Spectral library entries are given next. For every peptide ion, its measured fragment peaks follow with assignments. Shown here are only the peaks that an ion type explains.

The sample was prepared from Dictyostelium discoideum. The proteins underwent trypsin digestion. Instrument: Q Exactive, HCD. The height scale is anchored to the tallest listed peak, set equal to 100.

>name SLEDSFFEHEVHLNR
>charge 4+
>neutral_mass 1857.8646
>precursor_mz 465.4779
MZ	abundance (%)	Annotation
173.129	100	a2
175.119	5	y1
201.124	15	b2
289.161	6	y2
402.249	8	y3
414.181	7	int FEH
452.742	37	y7++
508.260	7	y8-H2O++
517.259	5	y8++
539.306	22	y4
590.797	25	y9++
638.374	25	y5
767.412	30	y6
904.483	9	y7
//
Confidence in the match: confident

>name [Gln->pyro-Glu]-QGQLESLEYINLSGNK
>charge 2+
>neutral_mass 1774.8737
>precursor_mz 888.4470
MZ	abundance (%)	Annotation
243.135	7	int LE
297.120	100	b3
318.180	6	y3
405.210	10	y4
410.205	12	b4
632.339	13	y6
745.423	10	y7
1037.531	10	y9
1237.654	11	y11
//
Confidence in the match: confident